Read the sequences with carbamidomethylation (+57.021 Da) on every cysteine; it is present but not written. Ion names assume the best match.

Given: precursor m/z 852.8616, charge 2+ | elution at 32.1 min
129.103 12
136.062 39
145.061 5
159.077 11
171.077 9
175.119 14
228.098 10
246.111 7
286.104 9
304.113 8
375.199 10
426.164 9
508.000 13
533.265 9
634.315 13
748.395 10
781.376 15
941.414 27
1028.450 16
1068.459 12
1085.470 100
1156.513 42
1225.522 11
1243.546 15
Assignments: [(175.119, "y_1"), (375.199, "y_3"), (533.265, "y_5"), (634.315, "y_6"), (781.376, "y_7"), (941.414, "y_8"), (1028.450, "y_9"), (1085.470, "y_10"), (1156.513, "y_11"), (1243.546, "y_12"), (159.077, "b_2"), (246.111, "b_3"), (1068.459, "y_10-NH3"), (1225.522, "y_12-H2O"), (228.098, "b_3-H2O"), (145.061, "int. GS"), (286.104, "int. STD-H2O"), (304.113, "int. STD")]
Proposed sequence: TGSTDSAGSCFTGTAER (99%)
PTMs: only the fixed ones
Elemental formula: C66H105N21O30S
Calculated mass: 1703.7057 Da
Intensity explained: 79%
Cleavages seen: 12 of 16
Protein: D-alanyl-D-alanine carboxypeptidase DacA (dacA, P08750)
Species: Bacillus subtilis
Residues whose order the peaks leave open: T1-G2, T4-D5, G13-T14, A15-E16

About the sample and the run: This one is from Bacillus subtilis. Cleavage enzyme: trypsin. Instrument for these spectra: TripleTOF 5600.